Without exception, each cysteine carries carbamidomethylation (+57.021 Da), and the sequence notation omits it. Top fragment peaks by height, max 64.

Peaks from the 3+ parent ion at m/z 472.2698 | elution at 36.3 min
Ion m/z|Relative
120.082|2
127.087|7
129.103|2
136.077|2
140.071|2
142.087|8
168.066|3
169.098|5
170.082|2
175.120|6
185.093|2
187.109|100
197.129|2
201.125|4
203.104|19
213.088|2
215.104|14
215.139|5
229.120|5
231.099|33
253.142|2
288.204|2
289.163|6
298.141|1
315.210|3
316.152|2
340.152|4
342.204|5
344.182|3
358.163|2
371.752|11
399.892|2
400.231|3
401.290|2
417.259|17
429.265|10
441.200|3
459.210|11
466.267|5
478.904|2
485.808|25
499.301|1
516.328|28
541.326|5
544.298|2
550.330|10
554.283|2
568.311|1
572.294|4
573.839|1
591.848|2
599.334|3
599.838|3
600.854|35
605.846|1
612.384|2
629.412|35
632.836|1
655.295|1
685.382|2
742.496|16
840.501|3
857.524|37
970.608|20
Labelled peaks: 175.120: y1 | 187.109: a2 | 201.125: int. VT | 203.104: int. TE-28 | 213.088: int. TE-18 | 215.104: b2 | 229.120: int. ID | 231.099: int. TE | 289.163: y2 | 298.141: b3-18 | 315.210: y5(2+) | 316.152: b3 | 340.152: int. EID-18 | 342.204: int. IDI | 344.182: int. TEI | 358.163: int. EID | 371.752: y6(2+) | 400.231: y3-17 | 417.259: y3 | 429.265: y7(2+) | 459.210: int. TEID | 466.267: precursor-18(3+) | 485.808: y8(2+) | 499.301: y4-17 | 516.328: y4 | 541.326: y9-18(2+) | 550.330: y9(2+) | 591.848: y10-18(2+) | 600.854: y10(2+) | 612.384: y5-17 | 629.412: y5 | 655.295: b6-18 | 742.496: y6 | 840.501: y7-17 | 857.524: y7 | 970.608: y8
Hits:
1) DVTEIDILVKNR, 0.99
Modifications: none
Elemental formula: C61H107N17O21
Calculated mass: 1413.7827 Da
Error: +3.4 ppm
Share of listed intensity explained: 86%
Bond coverage: 10 of 11
Source protein: Glycoprotein integral membrane protein 1 (GINM1, Q9NU53)
Location: 148-159

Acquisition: Source species: Homo sapiens. For digestion, trypsin was used. Peptide fragmentation: HCD.